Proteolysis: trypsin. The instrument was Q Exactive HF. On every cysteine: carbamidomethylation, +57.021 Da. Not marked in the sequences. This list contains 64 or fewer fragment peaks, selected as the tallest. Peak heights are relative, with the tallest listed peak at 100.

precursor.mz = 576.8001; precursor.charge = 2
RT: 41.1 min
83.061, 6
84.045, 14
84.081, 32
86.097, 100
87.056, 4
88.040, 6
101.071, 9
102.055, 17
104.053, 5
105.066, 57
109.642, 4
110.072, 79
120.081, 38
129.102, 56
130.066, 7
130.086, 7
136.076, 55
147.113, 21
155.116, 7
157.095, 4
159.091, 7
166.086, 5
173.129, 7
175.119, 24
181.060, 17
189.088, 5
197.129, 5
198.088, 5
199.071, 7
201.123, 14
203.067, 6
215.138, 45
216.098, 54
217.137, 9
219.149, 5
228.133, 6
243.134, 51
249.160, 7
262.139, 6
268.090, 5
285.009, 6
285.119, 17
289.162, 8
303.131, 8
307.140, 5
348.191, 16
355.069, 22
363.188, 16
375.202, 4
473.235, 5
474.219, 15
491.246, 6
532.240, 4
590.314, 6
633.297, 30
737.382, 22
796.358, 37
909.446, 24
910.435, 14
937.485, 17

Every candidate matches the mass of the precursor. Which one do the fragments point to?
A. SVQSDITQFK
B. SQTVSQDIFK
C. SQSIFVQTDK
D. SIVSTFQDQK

Answer: C (SQSIFVQTDK). Totals of matched b and y ions: 1 for A, 4 for B, 8 for C and 2 for D.

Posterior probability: 0.99
Assignments: imm. Q-17 at 84.045; imm. K-17 at 84.081; imm. L/I at 86.097; imm. D at 88.040; imm. Q at 101.071; imm. F at 120.081; y1-18 at 129.102; y1-17 at 130.086; y1 at 147.113; b2-18 at 198.088; b2-17 at 199.071; b2 at 216.098; y2 at 262.139; b3-18 at 285.119; b3 at 303.131; internal SIF at 348.191; y3 at 363.188; internal FVQ at 375.202; y4-18 at 473.235; y4-17 at 474.219; y4 at 491.246; y5 at 590.314; y6 at 737.382